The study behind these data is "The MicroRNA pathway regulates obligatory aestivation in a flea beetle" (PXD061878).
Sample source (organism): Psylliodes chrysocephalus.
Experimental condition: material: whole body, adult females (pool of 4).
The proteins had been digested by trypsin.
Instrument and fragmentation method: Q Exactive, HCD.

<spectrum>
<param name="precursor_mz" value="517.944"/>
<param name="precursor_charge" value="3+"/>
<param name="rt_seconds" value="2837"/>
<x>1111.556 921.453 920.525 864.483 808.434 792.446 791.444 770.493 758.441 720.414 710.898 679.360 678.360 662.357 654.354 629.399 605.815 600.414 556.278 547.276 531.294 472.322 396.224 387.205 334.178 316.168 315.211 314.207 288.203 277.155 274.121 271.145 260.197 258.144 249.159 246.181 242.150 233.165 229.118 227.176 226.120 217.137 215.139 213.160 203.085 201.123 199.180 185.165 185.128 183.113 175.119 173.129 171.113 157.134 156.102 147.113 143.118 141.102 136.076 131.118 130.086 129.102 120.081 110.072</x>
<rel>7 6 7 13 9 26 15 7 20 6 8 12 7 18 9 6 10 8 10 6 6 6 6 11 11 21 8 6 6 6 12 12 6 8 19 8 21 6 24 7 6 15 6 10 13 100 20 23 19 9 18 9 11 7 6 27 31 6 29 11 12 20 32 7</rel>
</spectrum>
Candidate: DILVEADHQWVVK 0.99
Mods: none; Elemental formula: C71H110N18O21; Intensity explained: 30%; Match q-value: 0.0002; Protein match: non-specific serine/threonine protein kinase (PSYICH_LOCUS249, A0A9P0C8R5); Position in protein: 137-149; Species: Psylliodes chrysocephalus; Neutral mass: 1550.810 Da
Fragment ions:
110.07: imm(H)
129.10: y(1)-H2O+
130.09: y(1)-NH3+
147.11: y(1)+
173.13: y(3)++
201.12: a(2)+
229.12: b(2)+
246.18: y(2)+
314.21: a(3)+
547.28: y(9)-H2O++
556.28: y(9)++
605.82: y(10)++
662.36: y(11)++
1111.56: y(9)+